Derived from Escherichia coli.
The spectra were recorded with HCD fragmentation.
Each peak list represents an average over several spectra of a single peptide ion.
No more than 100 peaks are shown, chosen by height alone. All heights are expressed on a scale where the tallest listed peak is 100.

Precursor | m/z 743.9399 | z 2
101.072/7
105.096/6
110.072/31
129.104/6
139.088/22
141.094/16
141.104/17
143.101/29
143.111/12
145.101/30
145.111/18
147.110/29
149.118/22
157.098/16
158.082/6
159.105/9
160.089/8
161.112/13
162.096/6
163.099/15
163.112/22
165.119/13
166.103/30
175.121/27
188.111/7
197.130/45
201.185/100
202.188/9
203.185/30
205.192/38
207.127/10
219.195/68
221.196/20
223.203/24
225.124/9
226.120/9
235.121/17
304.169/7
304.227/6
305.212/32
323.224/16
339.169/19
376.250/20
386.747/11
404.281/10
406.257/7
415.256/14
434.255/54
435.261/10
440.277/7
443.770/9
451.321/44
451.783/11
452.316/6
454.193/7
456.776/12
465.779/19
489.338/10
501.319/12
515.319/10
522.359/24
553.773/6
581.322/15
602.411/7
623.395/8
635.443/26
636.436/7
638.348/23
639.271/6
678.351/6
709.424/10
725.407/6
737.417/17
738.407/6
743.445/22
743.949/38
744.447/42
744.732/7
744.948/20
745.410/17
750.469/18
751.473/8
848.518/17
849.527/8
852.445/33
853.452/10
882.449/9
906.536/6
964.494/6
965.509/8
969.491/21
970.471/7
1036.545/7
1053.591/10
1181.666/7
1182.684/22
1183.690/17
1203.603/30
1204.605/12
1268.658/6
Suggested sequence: [+304.2054]-EFGVN[+0.9840]LAK[+304.2054], 99%
PTMs: an iTRAQ 8-plex tag on the N-terminus, deamidation on N5 and an iTRAQ 8-plex tag on K8 | Chemical formula: C54[13C]14H111N15[15N]2O19 | Matched intensity: 25% | Backbone bonds with an ion: 7 of 7 | Taxon: Escherichia coli
Labelled peaks: 305.212 whole tag, 406.257 a1, 434.255 b1, 435.261 b1 isotope, 451.321 y1, 522.359 y2, 581.322 b2, 635.443 y3, 636.436 y3 isotope, 638.348 b3, 709.424 a4, 737.417 b4, 743.949 p++, 744.447 p++ isotope, 744.948 p++ 2nd isotope, 750.469 y4, 751.473 y4 isotope, 852.445 b5, 853.452 b5 isotope